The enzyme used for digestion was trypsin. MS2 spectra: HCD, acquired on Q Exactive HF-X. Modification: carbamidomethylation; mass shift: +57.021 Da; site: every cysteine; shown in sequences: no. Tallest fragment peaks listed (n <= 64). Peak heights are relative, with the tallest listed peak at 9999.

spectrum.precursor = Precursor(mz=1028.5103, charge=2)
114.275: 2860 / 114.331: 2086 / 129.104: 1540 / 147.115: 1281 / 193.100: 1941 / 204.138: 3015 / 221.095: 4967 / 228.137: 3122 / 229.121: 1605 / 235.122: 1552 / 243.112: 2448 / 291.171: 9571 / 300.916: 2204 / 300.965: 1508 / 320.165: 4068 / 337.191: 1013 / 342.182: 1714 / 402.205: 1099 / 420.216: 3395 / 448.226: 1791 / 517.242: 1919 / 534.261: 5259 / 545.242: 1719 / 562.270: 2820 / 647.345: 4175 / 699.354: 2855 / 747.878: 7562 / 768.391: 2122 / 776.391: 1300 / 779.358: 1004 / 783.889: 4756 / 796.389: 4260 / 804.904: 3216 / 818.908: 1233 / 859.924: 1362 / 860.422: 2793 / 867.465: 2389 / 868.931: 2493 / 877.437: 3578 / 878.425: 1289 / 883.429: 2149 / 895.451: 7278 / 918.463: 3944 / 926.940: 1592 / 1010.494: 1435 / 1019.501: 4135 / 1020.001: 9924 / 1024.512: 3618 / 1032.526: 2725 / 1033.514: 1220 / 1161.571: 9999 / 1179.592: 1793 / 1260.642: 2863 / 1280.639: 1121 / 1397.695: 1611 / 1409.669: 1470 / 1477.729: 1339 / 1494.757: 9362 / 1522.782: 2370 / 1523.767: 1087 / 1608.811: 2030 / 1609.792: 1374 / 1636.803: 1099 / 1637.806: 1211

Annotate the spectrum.
147.115: y1 +K; 204.138: y2 +G; 291.171: y3 +S; 420.216: y4 +E; 534.261: y5 +N; 647.345: y6 +L; 776.391: y7 +E; 877.437: y8 +T; 1024.512: y9 +F; 1161.571: y10 +H; 1260.642: y11 +V; 1397.695: y12 +H; 699.354: y12^2; 1494.757: y13 +P; 747.878: y13^2; 1608.811: y14 +N; 804.904: y14^2; 868.931: y15^2 +Q; 918.463: y16^2 +V; 221.095: b2 +GY; 320.165: b3 +V; 448.226: b4 +Q; 562.270: b5 +N; 796.389: b7 +PH; 895.451: b8 +V; 1032.526: b9 +H; 1179.592: b10 +F; 1280.639: b11 +T; 1409.669: b12 +E; 1522.782: b13 +L; 1636.803: b14 +N; 818.908: b14^2; 883.429: b15^2 +E; 926.940: b16^2 +S; 129.104: y1-H2O; 402.205: y4-H2O; 517.242: y5-NH3; 1477.729: y13-NH3; 859.924: y15-H2O^2; 860.422: y15-NH3^2; 545.242: b5-NH3; 779.358: b7-NH3; 878.425: b8-NH3; 193.100: a2; 768.391: a7; 867.465: a8; 1019.501: prec-H2O^2; 1020.001: prec-NH3^2; 228.137: int(VQ); 235.122: int(PH); 243.112: int(QN); 342.182: int(VQN); 1637.806: b14 13C

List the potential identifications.
GYVQNPHVHFTELNESGK
ID confidence: secure

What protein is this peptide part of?
33 kDa chaperonin (hslO, A0A1D2KFB8, Brochothrix thermosphacta), residues 88 to 105.

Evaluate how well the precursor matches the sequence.
Expected m/z 1028.4978; deviation +12.2 ppm.

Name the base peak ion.
At m/z 1161.571: y10, corresponding to the last 10 residues (HFTELNESGK), charge 1+.

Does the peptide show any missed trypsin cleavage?
None were missed.